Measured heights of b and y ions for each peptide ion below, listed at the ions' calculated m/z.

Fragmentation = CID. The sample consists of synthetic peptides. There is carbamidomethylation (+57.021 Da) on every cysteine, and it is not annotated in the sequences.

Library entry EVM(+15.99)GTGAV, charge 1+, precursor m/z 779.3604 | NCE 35
[
{347.193, 3%} "y4"
{376.154, 9%} "b3"
{404.214, 9%} "y5"
{433.175, 6%} "b4"
{534.223, 34%} "b5"
{551.249, 78%} "y6"
{591.244, 25%} "b6"
{662.281, 100%} "b7"
]

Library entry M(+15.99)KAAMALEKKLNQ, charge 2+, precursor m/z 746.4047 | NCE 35
[
{261.119, 3%} "y2"
{276.138, 3%} "b2"
{347.175, 12%} "b3"
{418.212, 3%} "b4"
{431.712, 5%} "b8^2"
{472.282, 19%} "y8^2"
{495.759, 2%} "b9^2"
{502.298, 14%} "y4"
{537.802, 3%} "y9^2"
{559.807, 11%} "b10^2"
{573.321, 3%} "y10^2"
{608.840, 17%} "y11^2"
{616.349, 19%} "b11^2"
{620.289, 3%} "b6"
{630.393, 17%} "y5"
{673.370, 100%} "b12^2"
{733.374, 9%} "b7"
{759.436, 8%} "y6"
{862.416, 11%} "b8"
{872.520, 3%} "y7"
{943.557, 9%} "y8"
{990.511, 5%} "b9"
{1118.606, 8%} "b10"
{1145.635, 36%} "y10"
{1216.672, 3%} "y11"
{1231.690, 9%} "b11"
{1344.767, 3%} "y12"
{1345.733, 50%} "b12"
]

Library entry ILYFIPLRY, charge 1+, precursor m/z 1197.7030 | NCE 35
[
{390.239, 16%} "b3"
{451.266, 2%} "y3"
{537.307, 39%} "b4"
{548.319, 39%} "y4"
{650.391, 11%} "b5"
{661.403, 13%} "y5"
{747.444, 7%} "b6"
{808.472, 18%} "y6"
{971.535, 16%} "y7"
{1016.629, 100%} "b8"
{1084.619, 7%} "y8"
]

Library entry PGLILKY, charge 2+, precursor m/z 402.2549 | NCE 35
[
{155.081, 33%} "b2"
{182.081, 78%} "y1"
{268.166, 45%} "b3"
{268.676, 5%} "y4^2"
{310.176, 36%} "y2"
{311.718, 3%} "b6^2"
{325.218, 14%} "y5^2"
{353.729, 47%} "y6^2"
{381.250, 69%} "b4"
{423.260, 40%} "y3"
{494.334, 100%} "b5"
{536.344, 34%} "y4"
{622.429, 78%} "b6"
{649.428, 34%} "y5"
{706.450, 53%} "y6"
]

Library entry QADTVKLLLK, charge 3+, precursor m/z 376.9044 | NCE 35
[
{130.602, 12%} "y2^2"
{147.113, 23%} "y1"
{243.686, 15%} "y4^2"
{260.197, 23%} "y2"
{307.734, 50%} "y5^2"
{357.268, 38%} "y6^2"
{373.281, 8%} "y3"
{407.792, 100%} "y7^2"
{465.305, 35%} "y8^2"
{486.365, 46%} "y4"
{491.800, 27%} "b9^2"
{500.824, 23%} "y9^2"
{515.246, 8%} "b5"
{614.460, 15%} "y5"
]

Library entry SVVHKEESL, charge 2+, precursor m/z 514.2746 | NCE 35
[
{187.108, 13%} "b2"
{219.134, 6%} "y2"
{286.176, 4%} "b3"
{371.690, 23%} "y6^2"
{405.211, 4%} "b7^2"
{421.224, 100%} "y7^2"
{423.235, 9%} "b4"
{448.727, 12%} "b8^2"
{470.759, 5%} "y8^2"
{477.219, 5%} "y4"
{551.330, 3%} "b5"
{605.314, 23%} "y5"
{680.373, 3%} "b6"
{742.373, 38%} "y6"
{809.415, 10%} "b7"
{841.441, 23%} "y7"
{896.447, 2%} "b8"
]

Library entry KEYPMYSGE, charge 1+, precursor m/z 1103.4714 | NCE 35
[
{421.208, 5%} "b3"
{455.177, 7%} "y4"
{518.261, 3%} "b4"
{586.218, 2%} "y5"
{649.301, 15%} "b5"
{683.271, 100%} "y6"
{812.365, 45%} "b6"
{846.334, 61%} "y7"
{899.397, 36%} "b7"
{956.418, 17%} "b8"
{975.376, 5%} "y8"
]

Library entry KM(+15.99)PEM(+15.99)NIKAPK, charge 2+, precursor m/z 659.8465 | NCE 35
[
{244.166, 17%} "y2"
{276.138, 14%} "b2"
{315.203, 11%} "y3"
{522.281, 9%} "y9^2"
{538.267, 9%} "b9^2"
{586.794, 14%} "b10^2"
{595.799, 100%} "y10^2"
{876.395, 6%} "b7"
{1004.490, 11%} "b8"
{1043.555, 51%} "y9"
{1075.527, 14%} "b9"
]

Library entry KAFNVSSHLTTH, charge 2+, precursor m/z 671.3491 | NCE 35
[
{257.124, 21%} "y2"
{347.208, 6%} "b3"
{348.177, 1%} "y6^2"
{358.172, 25%} "y3"
{367.695, 1%} "b7^2"
{436.225, 8%} "b8^2"
{441.227, 2%} "y8^2"
{461.251, 4%} "b4"
{471.256, 19%} "y4"
{492.767, 8%} "b9^2"
{498.249, 9%} "y9^2"
{543.291, 33%} "b10^2"
{560.319, 30%} "b5"
{571.783, 36%} "y10^2"
{593.814, 21%} "b11^2"
{607.302, 73%} "y11^2"
{608.315, 22%} "y5"
{647.351, 14%} "b6"
{695.347, 23%} "y6"
{734.383, 11%} "b7"
{782.379, 100%} "y7"
{871.442, 23%} "b8"
{881.448, 27%} "y8"
{984.526, 57%} "b9"
{995.490, 25%} "y9"
{1085.574, 45%} "b10"
{1142.559, 23%} "y10"
{1186.621, 78%} "b11"
{1213.596, 19%} "y11"
]

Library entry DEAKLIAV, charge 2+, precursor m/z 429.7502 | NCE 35
[
{189.123, 33%} "y2"
{245.077, 50%} "b2"
{302.207, 4%} "y3"
{316.114, 9%} "b3"
{371.211, 27%} "b7^2"
{415.292, 7%} "y4"
{444.209, 4%} "b4"
{543.386, 17%} "y5"
{557.293, 5%} "b5"
{614.424, 97%} "y6"
{670.377, 63%} "b6"
{741.414, 100%} "b7"
]

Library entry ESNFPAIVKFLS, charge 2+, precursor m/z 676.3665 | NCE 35
[
{331.125, 10%} "b3"
{389.247, 10%} "y7^2"
{437.773, 13%} "y8^2"
{478.193, 30%} "b4"
{494.297, 63%} "y4"
{511.308, 13%} "y9^2"
{567.303, 37%} "b10^2"
{568.329, 40%} "y10^2"
{575.246, 27%} "b5"
{593.366, 33%} "y5"
{611.845, 20%} "y11^2"
{623.845, 77%} "b11^2"
{646.283, 17%} "b6"
{706.450, 10%} "y6"
{759.367, 13%} "b7"
{777.487, 10%} "y7"
{858.436, 20%} "b8"
{874.540, 100%} "y8"
{986.531, 3%} "b9"
{1021.608, 13%} "y9"
{1133.599, 20%} "b10"
{1135.651, 7%} "y10"
]

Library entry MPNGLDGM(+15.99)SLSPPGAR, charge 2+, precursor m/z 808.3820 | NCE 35
[
{343.143, 2%} "b3"
{400.165, 8%} "b4"
{497.283, 100%} "y5"
{513.249, 6%} "b5"
{584.315, 37%} "y6"
{628.276, 20%} "b6"
{637.314, 2%} "y13^2"
{685.297, 2%} "b7"
{694.335, 6%} "y14^2"
{697.399, 6%} "y7"
{742.862, 31%} "y15^2"
{784.431, 16%} "y8"
{832.333, 3%} "b8"
{919.365, 2%} "b9"
{931.467, 3%} "y9"
{988.488, 31%} "y10"
{1032.449, 9%} "b10"
{1103.515, 31%} "y11"
{1119.481, 27%} "b11"
{1216.534, 5%} "b12"
{1273.620, 11%} "y13"
{1387.663, 5%} "y14"
{1441.645, 3%} "b15"
{1484.716, 1%} "y15"
]

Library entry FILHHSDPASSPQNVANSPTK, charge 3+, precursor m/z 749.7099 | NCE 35
[
{248.160, 2%} "y2"
{261.160, 2%} "b2"
{324.684, 3%} "b5^2"
{345.213, 8%} "y3"
{374.244, 9%} "b3"
{425.714, 5%} "b7^2"
{432.245, 12%} "y4"
{474.240, 7%} "b8^2"
{479.751, 2%} "y9^2"
{509.759, 33%} "b9^2"
{511.303, 10%} "b4"
{528.278, 100%} "y10^2"
{546.288, 14%} "y5"
{553.275, 16%} "b10^2"
{571.794, 13%} "y11^2"
{596.791, 43%} "b11^2"
{615.310, 10%} "y12^2"
{617.325, 55%} "y6"
{645.317, 6%} "b12^2"
{648.362, 5%} "b5"
{650.828, 5%} "y13^2"
{699.355, 39%} "y14^2"
{709.347, 19%} "b13^2"
{716.394, 16%} "y7"
{735.394, 14%} "b6"
{766.368, 17%} "b14^2"
{800.384, 2%} "y16^2"
{815.902, 91%} "b15^2"
{830.437, 24%} "y8"
{850.421, 37%} "b7"
{851.421, 29%} "b16^2"
{868.914, 3%} "y17^2"
{908.442, 25%} "b17^2"
{937.443, 5%} "y18^2"
{947.473, 2%} "b8"
{951.958, 17%} "b18^2"
{958.495, 8%} "y9"
{993.985, 13%} "y19^2"
{1018.510, 18%} "b9"
{1051.009, 9%} "b20^2"
{1055.548, 51%} "y10"
{1105.542, 6%} "b10"
{1142.580, 8%} "y11"
{1192.575, 22%} "b11"
{1229.612, 9%} "y12"
{1397.702, 1%} "y14"
]

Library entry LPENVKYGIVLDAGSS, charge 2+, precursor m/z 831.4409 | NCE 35
[
{321.140, 1%} "y4"
{340.187, 2%} "b3"
{436.167, 2%} "y5"
{454.230, 3%} "b4"
{507.785, 3%} "b9^2"
{549.251, 6%} "y6"
{553.298, 100%} "b5"
{555.295, 3%} "y11^2"
{557.319, 3%} "b10^2"
{604.830, 2%} "y12^2"
{613.861, 3%} "b11^2"
{648.320, 6%} "y7"
{671.374, 16%} "b12^2"
{681.393, 7%} "b6"
{706.893, 11%} "b13^2"
{726.372, 45%} "y14^2"
{735.404, 7%} "b14^2"
{761.404, 3%} "y8"
{774.899, 37%} "y15^2"
{778.920, 33%} "b15^2"
{818.425, 3%} "y9"
{844.456, 2%} "b7"
{901.478, 3%} "b8"
{981.489, 5%} "y10"
{1014.562, 10%} "b9"
{1109.584, 7%} "y11"
{1113.630, 15%} "b10"
{1208.652, 2%} "y12"
{1226.714, 11%} "b11"
{1322.695, 2%} "y13"
{1341.741, 4%} "b12"
{1412.778, 1%} "b13"
]